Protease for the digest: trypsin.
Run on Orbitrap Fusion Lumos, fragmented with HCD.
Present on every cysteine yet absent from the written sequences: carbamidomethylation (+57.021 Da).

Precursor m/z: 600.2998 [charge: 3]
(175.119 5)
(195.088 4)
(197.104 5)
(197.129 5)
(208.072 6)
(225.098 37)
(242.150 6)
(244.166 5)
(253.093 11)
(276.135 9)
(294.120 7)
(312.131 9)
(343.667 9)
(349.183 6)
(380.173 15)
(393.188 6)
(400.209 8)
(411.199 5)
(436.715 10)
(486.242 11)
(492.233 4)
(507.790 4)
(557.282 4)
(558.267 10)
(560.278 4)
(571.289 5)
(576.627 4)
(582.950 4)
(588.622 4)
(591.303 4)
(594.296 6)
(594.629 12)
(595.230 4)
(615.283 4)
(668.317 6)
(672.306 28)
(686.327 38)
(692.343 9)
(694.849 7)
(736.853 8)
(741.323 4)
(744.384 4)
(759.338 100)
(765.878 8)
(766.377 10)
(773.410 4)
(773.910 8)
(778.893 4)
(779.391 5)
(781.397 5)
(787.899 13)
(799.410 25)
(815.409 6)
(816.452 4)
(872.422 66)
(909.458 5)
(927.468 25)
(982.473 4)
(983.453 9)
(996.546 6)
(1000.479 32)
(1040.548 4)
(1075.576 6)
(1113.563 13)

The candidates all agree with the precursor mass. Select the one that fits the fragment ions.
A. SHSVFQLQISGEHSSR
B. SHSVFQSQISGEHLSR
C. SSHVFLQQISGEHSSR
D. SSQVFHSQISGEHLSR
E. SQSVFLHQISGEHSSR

Candidate A, SHSVFQLQISGEHSSR.

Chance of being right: 99%
Peaks accounted for: 759.338 [y7], 872.422 [y8], 686.327 [b6], 225.098 [b2], 1000.479 [y9], 672.306 [y6], 927.468 [b8], 799.410 [b7], 380.173 [y7++], 787.899 [y14++], 1113.563 [y10], 594.629 [precursor-NH3+++], 486.242 [y4], 558.267 [b5], 436.715 [y8++], 276.135 [int. FQ], 312.131 [b3], 983.453 [y9-NH3], 343.667 [b6++], 400.209 [b7++], 694.849 [y12++], 294.120 [b3-H2O], 242.150 [int. QL], 393.188 [b4-H2O], 349.183 [y3], 594.296 [precursor-H2O+++], 668.317 [b6-H2O], 411.199 [b4], 175.119 [y1], 779.391 [y14-NH3++], 781.397 [b7-H2O], 571.289 [y15+++], 197.104 [a2], 909.458 [b8-H2O], 741.323 [y7-H2O], 982.473 [y9-H2O], 615.283 [y5], 778.893 [y14-H2O++], 744.384 [y13++], 1040.548 [b9], 492.233 [y9-NH3++], 557.282 [y10++]